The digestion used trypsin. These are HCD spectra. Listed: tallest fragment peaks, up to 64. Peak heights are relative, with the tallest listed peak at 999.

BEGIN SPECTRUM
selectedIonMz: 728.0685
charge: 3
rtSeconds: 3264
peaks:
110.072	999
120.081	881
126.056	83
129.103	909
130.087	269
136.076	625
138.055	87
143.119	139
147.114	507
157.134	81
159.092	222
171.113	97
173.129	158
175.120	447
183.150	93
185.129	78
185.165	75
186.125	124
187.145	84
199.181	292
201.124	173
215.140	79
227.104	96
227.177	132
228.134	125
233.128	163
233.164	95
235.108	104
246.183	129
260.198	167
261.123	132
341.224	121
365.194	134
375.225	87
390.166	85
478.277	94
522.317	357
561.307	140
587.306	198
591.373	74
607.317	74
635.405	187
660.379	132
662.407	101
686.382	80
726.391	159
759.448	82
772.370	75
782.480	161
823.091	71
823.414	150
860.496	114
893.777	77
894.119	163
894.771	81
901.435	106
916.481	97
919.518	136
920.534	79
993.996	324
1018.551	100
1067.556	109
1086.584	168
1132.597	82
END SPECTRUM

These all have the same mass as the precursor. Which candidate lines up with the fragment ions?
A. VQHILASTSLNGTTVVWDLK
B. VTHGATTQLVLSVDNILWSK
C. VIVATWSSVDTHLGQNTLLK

A, peptide VQHILASTSLNGTTVVWDLK. Ion types: b and y; matched: 14 for A, 3 for B and 4 for C.

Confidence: 99%
Peak annotations:
110.072  Imm-H
129.103  y1-H2O
130.087  y1-NH3
147.114  y1
159.092  Imm-W
228.134  b2
260.198  y2
365.194  b3
375.225  y3
478.277  b4
561.307  y4
591.373  b5
660.379  y5
662.407  b6
759.448  y6
860.496  y7
919.518  b9-H2O
1018.551  y9
1132.597  y10